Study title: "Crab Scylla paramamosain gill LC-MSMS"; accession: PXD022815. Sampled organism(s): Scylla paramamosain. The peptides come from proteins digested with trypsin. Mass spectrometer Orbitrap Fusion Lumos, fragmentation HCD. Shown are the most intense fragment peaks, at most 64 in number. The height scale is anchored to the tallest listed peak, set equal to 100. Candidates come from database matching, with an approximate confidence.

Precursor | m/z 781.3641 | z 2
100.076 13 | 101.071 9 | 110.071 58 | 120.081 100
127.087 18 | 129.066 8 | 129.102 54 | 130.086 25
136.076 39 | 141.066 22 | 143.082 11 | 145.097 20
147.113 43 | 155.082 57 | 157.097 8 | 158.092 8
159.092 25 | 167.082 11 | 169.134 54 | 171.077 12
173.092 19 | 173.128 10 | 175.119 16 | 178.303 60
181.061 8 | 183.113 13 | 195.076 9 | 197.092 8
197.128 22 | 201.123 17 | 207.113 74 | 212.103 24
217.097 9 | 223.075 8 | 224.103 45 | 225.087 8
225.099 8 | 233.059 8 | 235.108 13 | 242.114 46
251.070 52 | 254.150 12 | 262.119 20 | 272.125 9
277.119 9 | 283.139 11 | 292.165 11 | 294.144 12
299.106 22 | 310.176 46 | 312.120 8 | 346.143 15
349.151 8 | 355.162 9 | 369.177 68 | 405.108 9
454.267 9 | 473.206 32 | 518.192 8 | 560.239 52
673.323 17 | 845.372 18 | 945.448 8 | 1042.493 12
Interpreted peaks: 147.113 -> y1 +K; 310.176 -> y2 +Y; 473.206 -> y3 +M(+31.99); 560.239 -> y4 +S; 673.323 -> y5 +I; 845.372 -> y7 +GD; 173.092 -> b2 +AT; 129.102 -> y1-H2O; 130.086 -> y1-NH3; 292.165 -> y2-H2O; 155.082 -> b2-H2O; 242.114 -> b3-H2O; 145.097 -> a2; 254.150 -> internal PVG; 272.125 -> internal VGD; 349.151 -> internal SFN; 369.177 -> internal PVGD; 120.081 -> F immonium; 136.076 -> Y immonium
Candidates, best first:
1. ATSFNPVGDISM(+31.99)YK (confidence 0.90)
PTMs: dioxidation on M12 | Chemical formula: C68H104N16O24S | Theoretical neutral mass: 1560.7130 Da | Precursor mass error: +0.4 ppm | Explained intensity: 45% | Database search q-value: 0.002 | Measured neutral mass: 1560.714 Da | Order taken from the database: A1-T2, S3-V7, G8-D9